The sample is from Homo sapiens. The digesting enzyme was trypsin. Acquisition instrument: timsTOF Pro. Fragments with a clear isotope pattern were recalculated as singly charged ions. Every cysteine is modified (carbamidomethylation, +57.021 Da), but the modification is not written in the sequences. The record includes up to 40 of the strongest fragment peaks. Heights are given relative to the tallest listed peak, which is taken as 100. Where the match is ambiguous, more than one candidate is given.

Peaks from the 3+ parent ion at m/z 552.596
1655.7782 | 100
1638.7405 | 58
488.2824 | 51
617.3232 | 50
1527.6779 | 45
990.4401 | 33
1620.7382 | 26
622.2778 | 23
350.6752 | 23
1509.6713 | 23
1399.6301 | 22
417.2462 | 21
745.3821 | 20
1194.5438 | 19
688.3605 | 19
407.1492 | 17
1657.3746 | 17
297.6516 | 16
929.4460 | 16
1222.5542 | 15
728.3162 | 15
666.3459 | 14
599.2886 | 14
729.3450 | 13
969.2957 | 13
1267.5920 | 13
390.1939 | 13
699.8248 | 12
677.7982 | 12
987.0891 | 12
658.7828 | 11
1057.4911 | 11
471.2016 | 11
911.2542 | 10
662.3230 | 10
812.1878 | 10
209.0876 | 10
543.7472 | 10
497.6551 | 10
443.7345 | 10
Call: KEFGHEFDLYENK (99%)
Mods: none
Chemical formula: C76H106N18O24
Calculated monoisotopic mass: 1654.7627 Da
From protein: Hepatocyte growth factor (HGF, P14210)
Residues: 110-122
Observed mass: 1654.766 Da
Stretches of unproven order: F3-G4, E6-D8, L9-Y10, E11-N12
Peak labels:
1655.7782,precursor
1527.6779,y12
990.4401,b8
1509.6713,b12
1194.5438,y9
666.3459,y5
599.2886,b5
390.1939,y3
699.8248,y11 2+
1057.4911,y8
471.2016,internal EFGH
543.7472,b9-NH3 2+